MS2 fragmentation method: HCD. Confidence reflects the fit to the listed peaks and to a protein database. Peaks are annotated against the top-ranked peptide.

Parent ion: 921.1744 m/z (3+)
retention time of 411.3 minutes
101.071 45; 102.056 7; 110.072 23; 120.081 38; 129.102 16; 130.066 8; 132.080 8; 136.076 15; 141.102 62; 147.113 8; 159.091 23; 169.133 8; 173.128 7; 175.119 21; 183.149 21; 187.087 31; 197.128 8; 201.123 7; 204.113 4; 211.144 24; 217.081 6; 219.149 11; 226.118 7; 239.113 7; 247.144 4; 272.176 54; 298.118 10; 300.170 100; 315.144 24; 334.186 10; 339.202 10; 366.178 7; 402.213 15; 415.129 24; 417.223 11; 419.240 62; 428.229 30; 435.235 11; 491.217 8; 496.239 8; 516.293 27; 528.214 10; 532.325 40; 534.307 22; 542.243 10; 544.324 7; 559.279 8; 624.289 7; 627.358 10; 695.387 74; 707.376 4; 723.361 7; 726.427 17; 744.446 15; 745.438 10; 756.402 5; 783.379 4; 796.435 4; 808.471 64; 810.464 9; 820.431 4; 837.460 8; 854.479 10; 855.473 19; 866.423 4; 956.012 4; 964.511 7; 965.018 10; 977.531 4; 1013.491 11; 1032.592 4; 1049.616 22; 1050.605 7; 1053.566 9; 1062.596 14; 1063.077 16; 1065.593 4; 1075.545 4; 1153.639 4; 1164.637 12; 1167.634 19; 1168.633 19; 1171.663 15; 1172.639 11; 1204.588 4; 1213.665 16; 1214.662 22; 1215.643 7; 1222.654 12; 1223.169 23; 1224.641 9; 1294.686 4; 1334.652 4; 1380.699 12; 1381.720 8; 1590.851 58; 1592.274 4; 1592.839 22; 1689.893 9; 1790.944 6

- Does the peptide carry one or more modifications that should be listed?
  No, there is none to report.

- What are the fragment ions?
  300.170 b2, 695.387 y5, 808.471 y6, 419.240 y3, 1590.851 y13, 272.176 a2, 101.071 imm(Q), 532.325 y4, 120.081 imm(F), 428.229 b3, 315.144 int WQ, 211.144 int PI, 1223.169 y21-NH3²⁺, 110.072 imm(H), 159.091 imm(W), 534.307 int PVHTV, 1049.616 y8, 175.119 y1, 183.149 int PI-CO, 1167.634 y20²⁺, 1171.663 b10, 136.076 imm(Y), 402.213 y3-NH3, 1062.596 y18²⁺, 1222.654 y21-H2O²⁺, 1380.699 y11, 1164.637 y9, 435.235 int PVHT, 334.186 int PVH, 542.243 int PLSED, 339.202 int QPI, 965.018 y16²⁺ isotope, 1689.893 y14, 1053.566 y18-H2O²⁺, 197.128 int PV, 169.133 int PV-CO, 544.324 int PIPVH, 964.511 y16²⁺, 226.118 int QP, 239.113 int HT, 102.056 imm(E), 173.128 int TV-CO, 201.123 int TV, 1790.944 y15, 217.081 int SE, 1032.592 y8-NH3, 1153.639 b10-H2O, 956.012 y16-NH3²⁺, 977.531 b17²⁺

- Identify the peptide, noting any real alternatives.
  LWQPIPVHTVPLSEDQLLYLPFR
Confidence: 0.99

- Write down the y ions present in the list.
  y1, y3, y4, y5, y6, y8, y9, y11, y13, y14, y15, y16, y18 and y20.

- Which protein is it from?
  Prostatic acid phosphatase (ACP3, P15309), residues 137 to 159.

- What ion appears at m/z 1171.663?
  The ion at m/z 1171.663 is b10, corresponding to the first 10 residues (LWQPIPVHTV), charge 1+.